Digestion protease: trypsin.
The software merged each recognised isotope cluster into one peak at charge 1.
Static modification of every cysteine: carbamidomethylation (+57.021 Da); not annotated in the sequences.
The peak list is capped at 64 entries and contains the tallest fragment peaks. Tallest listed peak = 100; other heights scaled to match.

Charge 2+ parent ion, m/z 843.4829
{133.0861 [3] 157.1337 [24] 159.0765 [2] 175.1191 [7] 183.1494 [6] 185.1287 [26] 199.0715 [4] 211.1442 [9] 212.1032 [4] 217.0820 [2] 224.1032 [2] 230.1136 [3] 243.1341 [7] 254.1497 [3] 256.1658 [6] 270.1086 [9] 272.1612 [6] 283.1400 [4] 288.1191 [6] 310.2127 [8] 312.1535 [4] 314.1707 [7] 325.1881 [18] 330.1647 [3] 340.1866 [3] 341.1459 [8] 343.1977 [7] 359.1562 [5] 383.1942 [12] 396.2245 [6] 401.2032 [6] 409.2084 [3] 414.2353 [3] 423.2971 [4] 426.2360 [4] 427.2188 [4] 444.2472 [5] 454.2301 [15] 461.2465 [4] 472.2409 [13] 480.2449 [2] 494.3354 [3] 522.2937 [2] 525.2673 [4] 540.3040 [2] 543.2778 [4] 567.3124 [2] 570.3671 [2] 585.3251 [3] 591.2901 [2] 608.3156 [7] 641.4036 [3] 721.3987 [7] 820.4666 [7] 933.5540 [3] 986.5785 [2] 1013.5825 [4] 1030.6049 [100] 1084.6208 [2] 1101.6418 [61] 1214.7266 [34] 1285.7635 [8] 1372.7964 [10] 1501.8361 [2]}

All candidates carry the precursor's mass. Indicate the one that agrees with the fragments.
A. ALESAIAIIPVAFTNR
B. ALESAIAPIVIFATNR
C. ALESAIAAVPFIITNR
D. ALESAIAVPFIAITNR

Choice B, ALESAIAPIVIFATNR.

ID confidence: very high
Ions assigned: 1030.6049: y9 | 1101.6418: y10 | 1214.7266: y11 | 185.1287: b2 | 157.1337: a2 | 454.2301: b5-H2O | 472.2409: b5 | 383.1942: b4-H2O | 1372.7964: y13 | 270.1086: internal ESA-H2O | 211.1442: internal PI | 310.2127: internal PIV | 1285.7635: y12 | 608.3156: y5 | 314.1707: b3 | 721.3987: y6 | 343.1977: internal SAIA | 820.4666: y7 | 243.1341: internal LE | 175.1191: y1 | 256.1658: internal AIA | 288.1191: internal ESA | 272.1612: internal SAI | 183.1494: internal PI-CO | 401.2032: b4 | 444.2472: a5 | 312.1535: internal LES-H2O | 423.2971: internal PIVI | 461.2465: y4 | 199.0715: internal ES-H2O | 1013.5825: y9-NH3 | 330.1647: internal LES | 585.3251: b6 | 254.1497: internal SAI-H2O | 641.4036: internal PIVIFA | 933.5540: y8 | 1501.8361: y14 | 567.3124: b6-H2O | 217.0820: internal ES | 1084.6208: y10-NH3 | 570.3671: internal PIVIF | 159.0765: internal SA | 591.2901: y5-NH3